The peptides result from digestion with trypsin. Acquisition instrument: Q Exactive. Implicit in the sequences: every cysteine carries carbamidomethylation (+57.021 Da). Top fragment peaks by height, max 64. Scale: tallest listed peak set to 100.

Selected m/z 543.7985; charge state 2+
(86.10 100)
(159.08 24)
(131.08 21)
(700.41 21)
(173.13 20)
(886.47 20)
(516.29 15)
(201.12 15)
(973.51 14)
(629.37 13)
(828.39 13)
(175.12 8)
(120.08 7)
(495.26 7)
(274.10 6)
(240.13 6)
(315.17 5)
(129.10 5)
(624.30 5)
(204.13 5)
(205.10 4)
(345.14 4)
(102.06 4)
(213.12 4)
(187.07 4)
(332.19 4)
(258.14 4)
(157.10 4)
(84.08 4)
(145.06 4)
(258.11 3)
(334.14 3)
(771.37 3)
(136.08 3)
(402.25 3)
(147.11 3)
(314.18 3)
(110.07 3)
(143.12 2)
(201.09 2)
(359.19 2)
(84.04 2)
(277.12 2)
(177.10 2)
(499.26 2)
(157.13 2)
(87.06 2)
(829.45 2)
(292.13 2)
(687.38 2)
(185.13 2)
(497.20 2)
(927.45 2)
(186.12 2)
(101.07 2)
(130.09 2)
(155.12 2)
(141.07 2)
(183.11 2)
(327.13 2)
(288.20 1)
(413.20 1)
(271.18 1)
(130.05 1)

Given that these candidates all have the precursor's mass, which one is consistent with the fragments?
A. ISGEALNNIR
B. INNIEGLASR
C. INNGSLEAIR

A, peptide ISGEALNNIR. Matched ions (b and y): 11 for A, 2 for B and 3 for C.

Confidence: almost certain, 99%
Explained peaks: {"immonium E-H2O": 84.04, "immonium L/I": 86.10, "immonium N": 87.06, "immonium E": 102.06, "int SG": 145.06, "int AL-CO": 157.13, "a2": 173.13, "y1": 175.12, "b2-H2O": 183.11, "int AL": 185.13, "int GE": 187.07, "int EA": 201.09, "b2": 201.12, "b3-H2O": 240.13, "int GEA": 258.11, "b3": 258.14, "y2-NH3": 271.18, "int SGE": 274.10, "y2": 288.20, "int SGEA": 345.14, "y3": 402.25, "y4-NH3": 499.26, "y4": 516.29, "y5": 629.37, "y6": 700.41, "y7": 829.45, "y8": 886.47, "y9": 973.51}
Another precursor seems to contribute: SAVGFEYQGK [z=2] - y1 147.11, b2 159.08, y2 204.13, b4 315.17, y3 332.19, y4 495.26, y5 624.30, y6 771.37, y7 828.39, y8 927.45